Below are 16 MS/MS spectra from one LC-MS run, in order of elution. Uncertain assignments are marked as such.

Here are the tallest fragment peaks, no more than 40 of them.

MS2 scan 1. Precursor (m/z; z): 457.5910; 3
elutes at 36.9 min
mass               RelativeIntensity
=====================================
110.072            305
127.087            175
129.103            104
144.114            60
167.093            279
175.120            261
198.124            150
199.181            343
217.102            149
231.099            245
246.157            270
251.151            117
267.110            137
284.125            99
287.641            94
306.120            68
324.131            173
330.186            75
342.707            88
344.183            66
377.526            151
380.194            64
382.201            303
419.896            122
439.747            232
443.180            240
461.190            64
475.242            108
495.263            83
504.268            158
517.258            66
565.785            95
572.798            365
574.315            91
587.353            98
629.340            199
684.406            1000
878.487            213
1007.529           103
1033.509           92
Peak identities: [(684.41, "y6"), (572.80, "y9^2"), (199.18, "a2"), (110.07, "immonium H"), (382.20, "y9^3"), (175.12, "y1"), (443.18, "internal-HEH(+57.02)-H2O"), (439.75, "y7^2"), (878.49, "y7"), (629.34, "y10^2"), (324.13, "internal-EH(+57.02)"), (504.27, "y8^2"), (267.11, "internal-HE"), (419.90, "y10^3"), (251.15, "internal-LH"), (1007.53, "y8"), (284.13, "internal-PEG"), (587.35, "y5"), (342.71, "y6^2"), (495.26, "y8-H2O^2"), (306.12, "internal-EH(+57.02)-H2O"), (344.18, "b5^2"), (461.19, "internal-HEH(+57.02)"), (380.19, "internal-LHE")]
Top hit: ILHEH(+57.02)PEGLIR - probable
Modified residues: carbamidomethylation on H5

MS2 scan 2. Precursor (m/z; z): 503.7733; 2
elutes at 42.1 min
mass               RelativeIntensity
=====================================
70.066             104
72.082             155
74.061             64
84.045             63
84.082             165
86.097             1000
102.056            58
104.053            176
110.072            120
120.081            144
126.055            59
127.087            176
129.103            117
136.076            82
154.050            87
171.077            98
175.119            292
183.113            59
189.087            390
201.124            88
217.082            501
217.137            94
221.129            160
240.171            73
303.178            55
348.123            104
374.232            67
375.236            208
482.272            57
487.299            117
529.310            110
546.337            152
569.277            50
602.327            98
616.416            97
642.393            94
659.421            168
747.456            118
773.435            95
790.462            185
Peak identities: [(86.10, "immonium L/I"), (217.08, "b2"), (189.09, "a2"), (175.12, "y1"), (375.24, "y3"), (790.46, "y6"), (104.05, "immonium M"), (659.42, "y5"), (546.34, "y4"), (529.31, "y4-NH3"), (348.12, "b3"), (773.44, "y6-NH3"), (642.39, "y5-NH3"), (201.12, "internal-SI"), (84.05, "immonium E-H2O"), (183.11, "internal-SI-H2O"), (102.06, "immonium E")]
Top hit: SEMLK(+43.01)SIR - probable
Modified residues: carbamylation on K5
Protein match: Aspartate--tRNA(Asp/Asn) ligase (aspS, Q6LWU0)
Taxon: Methanococcus maripaludis

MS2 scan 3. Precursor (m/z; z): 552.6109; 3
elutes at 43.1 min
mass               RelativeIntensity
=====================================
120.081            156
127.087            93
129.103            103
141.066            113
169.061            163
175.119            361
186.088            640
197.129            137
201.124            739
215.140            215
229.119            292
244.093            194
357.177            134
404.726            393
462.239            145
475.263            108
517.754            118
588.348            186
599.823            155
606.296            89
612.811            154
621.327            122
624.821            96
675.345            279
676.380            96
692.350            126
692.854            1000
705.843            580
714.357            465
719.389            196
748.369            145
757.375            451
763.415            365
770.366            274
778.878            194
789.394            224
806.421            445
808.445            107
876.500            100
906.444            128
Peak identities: [(201.12, "a2"), (705.84, "y11-NH3^2"), (714.36, "y11^2"), (404.73, "y6^2"), (175.12, "y1"), (229.12, "b2"), (770.37, "y12-NH3^2"), (778.88, "y12^2"), (120.08, "immonium F"), (612.81, "y9-NH3^2"), (462.24, "y7^2"), (906.44, "y7-NH3"), (692.35, "y5-NH3"), (621.33, "y9^2"), (808.45, "y6")]
Top hit: VEGEFK(+43.01)DVTYNRR - favoured / (+43.01)-VEGEFKDVTYNRR - outside chance
Localization is not certain.
Protein match: Type 2 DNA topoisomerase 6 subunit B (top6B, A0A2L1C7T4)
Taxon: Methanococcus maripaludis

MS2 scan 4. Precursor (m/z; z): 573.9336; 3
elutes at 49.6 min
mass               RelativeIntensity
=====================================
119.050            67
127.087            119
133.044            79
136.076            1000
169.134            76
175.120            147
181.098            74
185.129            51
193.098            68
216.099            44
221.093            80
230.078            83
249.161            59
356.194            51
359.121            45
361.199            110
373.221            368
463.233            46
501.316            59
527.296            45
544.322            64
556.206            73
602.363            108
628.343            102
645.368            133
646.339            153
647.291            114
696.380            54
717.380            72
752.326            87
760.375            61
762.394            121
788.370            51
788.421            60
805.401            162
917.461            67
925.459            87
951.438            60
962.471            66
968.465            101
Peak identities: [(136.08, "immonium Y"), (373.22, "y3"), (805.40, "y6"), (175.12, "y1"), (645.37, "y5"), (628.34, "y5-NH3"), (968.47, "y7"), (752.33, "b7"), (221.09, "b2"), (133.04, "immonium C(cam)"), (556.21, "b5"), (193.10, "a2"), (544.32, "y4"), (951.44, "y7-NH3"), (356.19, "y3-NH3"), (788.37, "y6-NH3"), (527.30, "y4-NH3")]
Top hit: YGYDGPVYC(+57.02)TK(+43.01)PTR - probable
Modified residues: carbamidomethylation on C9 and carbamylation on K11
Protein match: Transcription termination factor FttA (fttA, Q6LZD5)
Taxon: Methanococcus maripaludis

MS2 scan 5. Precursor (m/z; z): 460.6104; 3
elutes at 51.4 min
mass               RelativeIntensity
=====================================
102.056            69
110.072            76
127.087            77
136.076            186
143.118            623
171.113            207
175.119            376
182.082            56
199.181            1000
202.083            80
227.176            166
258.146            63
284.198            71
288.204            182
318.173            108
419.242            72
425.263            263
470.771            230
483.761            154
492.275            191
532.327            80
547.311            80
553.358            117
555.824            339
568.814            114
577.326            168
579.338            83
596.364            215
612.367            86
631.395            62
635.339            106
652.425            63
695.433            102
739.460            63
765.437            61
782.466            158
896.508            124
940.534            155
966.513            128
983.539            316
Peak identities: [(199.18, "a2"), (143.12, "internal-IG-CO"), (175.12, "y1"), (983.54, "y8"), (425.26, "y3"), (596.36, "y4"), (171.11, "internal-IG"), (492.28, "y8^2"), (288.20, "y2"), (577.33, "y10^2"), (227.18, "b2"), (782.47, "y6"), (483.76, "y8-NH3^2"), (966.51, "y8-NH3"), (896.51, "y7"), (568.81, "y10-NH3^2"), (695.43, "y5"), (579.34, "y4-NH3"), (202.08, "internal-SN"), (110.07, "immonium H"), (284.20, "b3"), (258.15, "internal-GIS"), (765.44, "y6-NH3")]
Top hit: IIGISNSVK(+43.01)HIR - probable
Modified residues: carbamylation on K9
Protein match: Ribonuclease P protein component 2 (rnp2, P60780)
Taxon: Methanococcus maripaludis

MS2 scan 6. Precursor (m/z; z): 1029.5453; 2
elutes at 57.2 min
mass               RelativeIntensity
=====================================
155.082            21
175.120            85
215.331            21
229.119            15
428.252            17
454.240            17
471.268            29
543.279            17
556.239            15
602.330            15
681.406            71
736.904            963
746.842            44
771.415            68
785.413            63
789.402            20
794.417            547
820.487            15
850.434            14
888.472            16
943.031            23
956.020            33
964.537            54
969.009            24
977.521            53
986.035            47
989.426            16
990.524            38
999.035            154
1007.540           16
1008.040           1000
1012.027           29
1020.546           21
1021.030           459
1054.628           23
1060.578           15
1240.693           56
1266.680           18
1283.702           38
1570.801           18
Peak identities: [(736.90, "y14^2"), (794.42, "b14^2"), (1021.03, "precursor-NH3^2"), (175.12, "y1"), (681.41, "y7"), (785.41, "b14-H2O^2"), (471.27, "y5"), (1020.55, "precursor-H2O^2"), (155.08, "internal-PG"), (1570.80, "b14-NH3"), (454.24, "y5-NH3"), (229.12, "internal-LD"), (820.49, "y8-NH3")]
Top hit: K(+43.01)ALDDGNTSYLRPLPGAAR - uncertain

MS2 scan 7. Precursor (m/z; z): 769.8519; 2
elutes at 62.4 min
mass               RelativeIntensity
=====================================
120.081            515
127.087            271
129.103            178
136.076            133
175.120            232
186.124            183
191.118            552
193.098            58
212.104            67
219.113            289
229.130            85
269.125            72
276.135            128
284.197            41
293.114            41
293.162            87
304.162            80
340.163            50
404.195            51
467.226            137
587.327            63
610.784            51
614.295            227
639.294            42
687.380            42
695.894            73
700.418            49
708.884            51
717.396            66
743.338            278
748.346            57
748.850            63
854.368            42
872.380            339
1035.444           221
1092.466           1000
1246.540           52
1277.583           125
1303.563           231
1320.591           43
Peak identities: [(1092.47, "y8"), (191.12, "a2"), (120.08, "immonium F"), (872.38, "y6"), (219.11, "b2"), (743.34, "y5"), (175.12, "y1"), (1303.56, "y10-NH3"), (614.30, "y4"), (1035.44, "y7"), (467.23, "y3"), (136.08, "immonium Y"), (276.14, "b3"), (229.13, "internal-GK(+43.01)"), (304.16, "y2"), (1246.54, "y9-NH3"), (1320.59, "y10"), (854.37, "y6-H2O"), (293.11, "internal-YE")]
Top hit: AFGK(+43.01)GYEEFYER - probable
Modified residues: carbamylation on K4

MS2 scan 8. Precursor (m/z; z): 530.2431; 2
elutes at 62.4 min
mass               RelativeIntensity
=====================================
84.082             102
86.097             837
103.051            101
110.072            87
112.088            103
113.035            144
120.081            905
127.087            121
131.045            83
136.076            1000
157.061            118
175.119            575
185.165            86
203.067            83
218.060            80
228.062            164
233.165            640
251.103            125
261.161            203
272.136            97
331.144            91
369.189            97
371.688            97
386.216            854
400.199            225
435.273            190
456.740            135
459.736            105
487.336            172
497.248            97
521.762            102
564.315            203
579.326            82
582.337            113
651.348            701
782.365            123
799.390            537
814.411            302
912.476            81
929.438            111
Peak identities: [(136.08, "immonium Y"), (120.08, "immonium F"), (86.10, "immonium L/I"), (651.35, "y5"), (233.17, "internal-FI-CO"), (175.12, "y1"), (814.41, "y6"), (564.32, "y4"), (261.16, "internal-FI"), (435.27, "y3"), (228.06, "b2-H2O"), (251.10, "internal-YS"), (929.44, "y7"), (112.09, "immonium R-NH3"), (103.05, "a1"), (131.05, "b1")]
Top hit: (+43.01)-SDYSEFIR - probable
Modified residues: carbamylation on the N-terminus

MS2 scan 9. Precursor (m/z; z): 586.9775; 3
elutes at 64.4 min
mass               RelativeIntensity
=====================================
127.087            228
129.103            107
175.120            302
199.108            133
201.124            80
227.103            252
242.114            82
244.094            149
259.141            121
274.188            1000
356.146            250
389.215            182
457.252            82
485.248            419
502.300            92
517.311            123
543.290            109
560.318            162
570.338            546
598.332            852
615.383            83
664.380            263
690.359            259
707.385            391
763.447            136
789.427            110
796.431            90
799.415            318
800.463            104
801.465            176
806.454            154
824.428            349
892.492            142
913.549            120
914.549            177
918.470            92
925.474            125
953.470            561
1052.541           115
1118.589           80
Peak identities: [(274.19, "y2"), (598.33, "b5"), (953.47, "b8"), (570.34, "a5"), (485.25, "b4"), (707.39, "y5"), (824.43, "b7"), (175.12, "y1"), (690.36, "y5-NH3"), (227.10, "internal-PE"), (356.15, "internal-PEE"), (389.22, "y3"), (560.32, "y4"), (806.45, "y6"), (199.11, "internal-PE-CO"), (925.47, "a8"), (1052.54, "b9"), (789.43, "y6-NH3"), (543.29, "y4-NH3"), (918.47, "y7-NH3"), (796.43, "a7"), (457.25, "a4")]
Top hit: AREQLPEEVFK(+43.01)DVR - probable
Modified residues: carbamylation on K11
Protein match: Translation initiation factor 2 subunit beta (eif2b, Q6M0H3)
Taxon: Methanococcus maripaludis

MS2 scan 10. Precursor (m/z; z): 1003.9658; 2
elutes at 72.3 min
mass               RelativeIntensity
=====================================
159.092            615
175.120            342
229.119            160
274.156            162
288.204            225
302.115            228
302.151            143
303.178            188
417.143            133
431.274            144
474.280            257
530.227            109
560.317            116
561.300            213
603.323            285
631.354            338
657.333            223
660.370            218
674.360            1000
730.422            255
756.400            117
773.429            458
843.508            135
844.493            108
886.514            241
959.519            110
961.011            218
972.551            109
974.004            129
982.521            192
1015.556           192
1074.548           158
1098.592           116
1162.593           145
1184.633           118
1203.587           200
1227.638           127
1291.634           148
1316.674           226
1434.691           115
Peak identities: [(674.36, "y5"), (159.09, "immonium W"), (773.43, "y6"), (175.12, "y1"), (603.32, "y4"), (474.28, "y3"), (886.51, "y7"), (302.12, "internal-DW"), (657.33, "y5-NH3"), (1015.56, "y8"), (303.18, "y2"), (229.12, "b2"), (1291.63, "y10"), (1162.59, "y9"), (417.14, "internal-DWD"), (1227.64, "y10-CH4SO"), (756.40, "y6-NH3"), (1098.59, "y9-CH4SO"), (530.23, "b4")]
Top hit: IDWDGEEM(+15.99)ELVAEK(+43.01)QR - probable
Modified residues: oxidation on M8 and carbamylation on K14

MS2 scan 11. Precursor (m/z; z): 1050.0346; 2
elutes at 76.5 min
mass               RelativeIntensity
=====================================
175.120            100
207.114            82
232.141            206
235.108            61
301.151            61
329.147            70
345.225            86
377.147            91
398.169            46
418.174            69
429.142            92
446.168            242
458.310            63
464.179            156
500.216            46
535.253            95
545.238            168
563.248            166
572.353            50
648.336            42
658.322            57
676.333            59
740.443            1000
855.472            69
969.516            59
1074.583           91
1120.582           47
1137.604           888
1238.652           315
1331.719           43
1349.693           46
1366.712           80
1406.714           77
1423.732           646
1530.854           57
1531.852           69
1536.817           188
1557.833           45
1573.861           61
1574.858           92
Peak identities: [(740.44, "y7"), (1137.60, "y11"), (1423.73, "y14"), (1238.65, "y12"), (446.17, "b5-H2O"), (232.14, "y2"), (1536.82, "y15"), (545.24, "b6-H2O"), (563.25, "b6"), (464.18, "b5"), (175.12, "y1"), (535.25, "a6"), (377.15, "internal-FGGD"), (345.23, "y3"), (207.11, "a2"), (1366.71, "y13"), (1406.71, "y14-NH3"), (329.15, "internal-GGDV"), (855.47, "y8"), (458.31, "y4"), (235.11, "b2"), (676.33, "b7"), (969.52, "y9"), (658.32, "b7-H2O"), (572.35, "y5"), (1120.58, "y11-NH3"), (1349.69, "y13-NH3"), (398.17, "internal-PAND"), (648.34, "a7")]
Top hit: SFGGDVIGQTPANDPANLIGR - secure
Modified residues: none
Protein match: Small ribosomal subunit protein eS1 (rps3ae, Q6LZG0)
Taxon: Methanococcus maripaludis
Termini: one end was not made by the enzyme

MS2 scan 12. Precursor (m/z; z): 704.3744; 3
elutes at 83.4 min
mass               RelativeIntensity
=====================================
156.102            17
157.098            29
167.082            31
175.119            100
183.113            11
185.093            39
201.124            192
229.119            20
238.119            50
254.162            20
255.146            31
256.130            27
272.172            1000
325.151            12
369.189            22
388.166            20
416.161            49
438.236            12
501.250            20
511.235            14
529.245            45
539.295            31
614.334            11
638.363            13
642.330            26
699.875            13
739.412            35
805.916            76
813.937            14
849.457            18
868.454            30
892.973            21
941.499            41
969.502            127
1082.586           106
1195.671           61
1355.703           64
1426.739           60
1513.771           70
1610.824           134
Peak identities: [(272.17, "y2"), (201.12, "a2"), (175.12, "y1"), (238.12, "internal-PSA-H2O"), (416.16, "internal-PSAC(+57.02)"), (529.25, "internal-PSAC(+57.02)L"), (941.50, "y17^2"), (185.09, "internal-PS"), (167.08, "internal-PS-H2O"), (255.15, "y2-NH3"), (157.10, "internal-VG"), (256.13, "internal-PSA"), (642.33, "internal-PSAC(+57.02)LI"), (369.19, "y3-H2O"), (892.97, "y16^2"), (229.12, "b2"), (254.16, "y2-H2O"), (849.46, "y15^2"), (813.94, "b15^2")]
Top hit: DIPSAC(+57.02)LITETVGLRPDPR selected as M+1 - probable
Modified residues: carbamidomethylation on C6

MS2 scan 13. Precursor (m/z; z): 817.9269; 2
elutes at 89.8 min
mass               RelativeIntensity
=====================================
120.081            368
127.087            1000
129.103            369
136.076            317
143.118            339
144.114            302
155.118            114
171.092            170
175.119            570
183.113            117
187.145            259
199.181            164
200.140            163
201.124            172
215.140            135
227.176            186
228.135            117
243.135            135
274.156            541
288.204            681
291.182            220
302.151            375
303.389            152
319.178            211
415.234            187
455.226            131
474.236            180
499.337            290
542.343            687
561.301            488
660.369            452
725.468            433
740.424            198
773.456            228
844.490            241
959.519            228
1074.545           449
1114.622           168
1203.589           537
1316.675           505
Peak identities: [(288.20, "y2"), (175.12, "y1"), (1203.59, "y11"), (1316.68, "y12"), (561.30, "b4"), (660.37, "y6"), (1074.55, "b9"), (302.15, "b2-NH3"), (120.08, "immonium F"), (144.11, "a1"), (844.49, "y8"), (959.52, "y9"), (773.46, "y7"), (291.18, "a2"), (319.18, "b2"), (415.23, "b3-NH3"), (215.14, "internal-LE-CO"), (243.14, "internal-LE")]
Top hit: K(+43.01)FLEDDAIVGTDIR - favoured / (+43.01)-KFLEDDAIVGTDIR - outside chance
Localization is not certain.

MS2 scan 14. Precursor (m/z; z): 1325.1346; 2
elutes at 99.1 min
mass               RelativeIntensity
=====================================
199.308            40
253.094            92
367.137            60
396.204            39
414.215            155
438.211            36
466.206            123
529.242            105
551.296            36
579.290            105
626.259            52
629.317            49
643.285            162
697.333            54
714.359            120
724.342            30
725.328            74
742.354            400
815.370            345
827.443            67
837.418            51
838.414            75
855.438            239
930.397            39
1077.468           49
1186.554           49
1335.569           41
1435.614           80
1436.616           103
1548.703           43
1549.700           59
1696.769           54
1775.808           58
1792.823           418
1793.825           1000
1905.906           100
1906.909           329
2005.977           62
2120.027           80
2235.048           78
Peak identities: [(1793.83, "y14 13C"), (1792.82, "y14"), (742.35, "b6"), (815.37, "y6"), (1906.91, "y15 13C"), (855.44, "b7"), (643.29, "b5"), (414.22, "b3"), (466.21, "internal-HDNV"), (714.36, "a6"), (529.24, "b4"), (1436.62, "y11 13C"), (1905.91, "y15"), (253.09, "internal-HD"), (1435.61, "y11"), (838.41, "b7-NH3"), (725.33, "b6-NH3"), (827.44, "a7"), (367.14, "internal-HDN"), (1549.70, "y12 13C"), (1775.81, "y14-NH3"), (626.26, "b5-NH3"), (1077.47, "y8"), (1548.70, "y12"), (930.40, "y7"), (396.20, "b3-H2O"), (724.34, "b6-H2O")]
Top hit: LYHDNVLPFLTQEFDGEQYYR selected as M+2 - probable / LYHDNVLPFLTQ(+0.98)EFDGEQYYR selected as M+1 - outside chance
The 1 Da shift has two readings: isotope or deamidation.
Modified residues: none

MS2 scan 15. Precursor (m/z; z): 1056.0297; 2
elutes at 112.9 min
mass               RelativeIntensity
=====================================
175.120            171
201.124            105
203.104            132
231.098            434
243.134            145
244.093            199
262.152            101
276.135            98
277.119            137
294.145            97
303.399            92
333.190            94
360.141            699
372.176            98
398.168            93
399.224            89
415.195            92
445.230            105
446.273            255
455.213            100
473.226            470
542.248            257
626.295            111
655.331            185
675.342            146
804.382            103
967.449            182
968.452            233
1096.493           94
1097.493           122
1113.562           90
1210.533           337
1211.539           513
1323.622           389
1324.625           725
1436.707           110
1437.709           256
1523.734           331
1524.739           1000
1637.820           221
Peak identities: [(1524.74, "y13 13C"), (1324.63, "y11 13C"), (360.14, "b3"), (1211.54, "y10 13C"), (473.23, "b4"), (231.10, "b2"), (1323.62, "y11"), (1210.53, "y10"), (1523.73, "y13"), (1437.71, "y12 13C"), (446.27, "y4"), (968.45, "y8 13C"), (244.09, "internal-NE"), (655.33, "b6-H2O"), (967.45, "y8"), (175.12, "y1"), (675.34, "y6"), (243.13, "internal-EL"), (203.10, "a2"), (1097.49, "y9 13C"), (1436.71, "y12"), (201.12, "internal-IS"), (445.23, "a4"), (804.38, "y7"), (262.15, "y2"), (455.21, "b4-H2O"), (372.18, "internal-EEL"), (333.19, "y3"), (1096.49, "y9")]
Top hit: TEELISIINEYENDLASR selected as M+2 - secure
Modified residues: none
Protein match: Iron complex transport system substrate-binding protein (yclQ, A0A2L1CCE8)
Taxon: Methanococcus maripaludis

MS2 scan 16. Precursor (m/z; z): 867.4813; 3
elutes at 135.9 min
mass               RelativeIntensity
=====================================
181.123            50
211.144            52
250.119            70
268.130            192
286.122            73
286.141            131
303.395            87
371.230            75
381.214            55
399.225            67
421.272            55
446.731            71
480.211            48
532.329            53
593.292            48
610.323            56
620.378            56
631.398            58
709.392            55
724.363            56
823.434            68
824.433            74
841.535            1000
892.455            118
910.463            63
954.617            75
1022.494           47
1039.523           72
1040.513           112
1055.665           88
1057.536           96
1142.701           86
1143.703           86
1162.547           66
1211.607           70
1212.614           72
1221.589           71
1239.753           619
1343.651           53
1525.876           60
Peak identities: [(841.54, "y7"), (1239.75, "y11"), (286.14, "internal-DGL"), (892.46, "b9-H2O"), (1040.51, "b10-NH3"), (1057.54, "b10"), (1055.67, "y9"), (1143.70, "y10 13C"), (1142.70, "y10"), (954.62, "y8"), (824.43, "b8 13C"), (1039.52, "b10-H2O"), (1212.61, "b12 13C"), (1211.61, "b12"), (823.43, "b8"), (399.23, "internal-DGLL"), (910.46, "b9"), (631.40, "y5"), (724.36, "b7"), (620.38, "y11^2"), (610.32, "b6"), (421.27, "y7^2"), (532.33, "y4"), (211.14, "internal-IP"), (593.29, "b6-NH3"), (480.21, "b5-NH3")]
Top hit: NPDGLLNVSFPGM(+15.99)PSTIPLVILMR selected as M+3 - probable
Modified residues: oxidation on M13

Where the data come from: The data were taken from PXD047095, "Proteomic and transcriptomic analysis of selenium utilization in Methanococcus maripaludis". Derived from Methanococcus maripaludis. The proteins had been digested by trypsin. Instrument: Q Exactive; fragmentation: HCD.